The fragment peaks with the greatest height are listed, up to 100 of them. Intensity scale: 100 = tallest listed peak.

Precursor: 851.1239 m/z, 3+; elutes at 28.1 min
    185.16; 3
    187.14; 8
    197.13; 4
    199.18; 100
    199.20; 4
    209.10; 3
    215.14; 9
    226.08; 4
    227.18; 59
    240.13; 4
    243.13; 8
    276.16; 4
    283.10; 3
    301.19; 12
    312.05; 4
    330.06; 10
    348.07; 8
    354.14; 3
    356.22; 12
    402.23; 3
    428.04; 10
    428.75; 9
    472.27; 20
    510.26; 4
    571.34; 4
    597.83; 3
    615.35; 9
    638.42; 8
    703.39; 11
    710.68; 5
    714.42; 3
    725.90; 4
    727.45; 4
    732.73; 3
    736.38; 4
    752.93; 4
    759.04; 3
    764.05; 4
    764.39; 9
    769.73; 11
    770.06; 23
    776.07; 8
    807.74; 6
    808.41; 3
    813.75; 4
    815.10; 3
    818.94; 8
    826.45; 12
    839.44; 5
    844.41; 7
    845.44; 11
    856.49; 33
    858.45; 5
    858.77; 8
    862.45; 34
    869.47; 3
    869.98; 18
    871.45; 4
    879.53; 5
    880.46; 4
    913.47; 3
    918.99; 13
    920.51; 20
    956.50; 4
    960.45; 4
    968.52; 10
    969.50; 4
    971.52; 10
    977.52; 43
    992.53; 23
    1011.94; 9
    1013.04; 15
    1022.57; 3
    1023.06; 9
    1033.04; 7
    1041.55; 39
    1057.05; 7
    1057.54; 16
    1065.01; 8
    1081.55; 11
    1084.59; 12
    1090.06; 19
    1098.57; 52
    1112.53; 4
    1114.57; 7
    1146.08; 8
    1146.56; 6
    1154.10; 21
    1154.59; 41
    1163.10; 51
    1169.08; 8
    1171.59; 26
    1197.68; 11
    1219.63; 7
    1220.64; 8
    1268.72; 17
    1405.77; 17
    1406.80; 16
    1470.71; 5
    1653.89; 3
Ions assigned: a2 199.18; b2 227.18; y20++ 1098.57; y21++ 1163.10; y17++ 977.52; y21-NH3++ 1154.59; y19++ 1041.55; y7 856.49; y21-H2O++ 1154.10; y4 472.27; y16++ 920.51; y20-NH3++ 1090.06; y15++ 869.98; y12 1405.77; y11 1268.72; y18++ 1013.04; y14++ 826.45; b3 356.22; y9 1084.59; y12++ 703.39; precursor-NH3+++ 845.44; y10 1197.68; y8 971.52; y17-H2O++ 968.52; y7++ 428.75; int. LE-CO 215.14; int. LE 243.13; y22++ 1219.63; y19-NH3++ 1033.04; b16-H2O++ 839.44; y6 727.45; b5-NH3 510.26; int. VP 197.13; y2 276.16; y5 571.34; y13++ 752.93; int. HA 209.10
First choice: LLENGANTSFVHALLDERVPVEK
How sure: 99%
Mods: none; Elemental formula: C113H183N31O36; Explained intensity: 61%; Source protein: Bifunctional protein PutA (putA, A0A0H3C5Q1); Precursor neutral mass: 2550.350 Da; Stretches of unproven order: P20-V21, E22-K23

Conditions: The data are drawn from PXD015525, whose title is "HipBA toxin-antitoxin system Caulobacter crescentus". The material is from Caulobacter vibrioides NA1000. Experimental condition: strain: NA1000; material: cells; genotype: wild type; time: exponential phase; medium: PYE; extract: SCX fraction, IMAC phosphopeptide enrichment. Proteolysis was carried out with trypsin. Instrument: Q Exactive, HCD.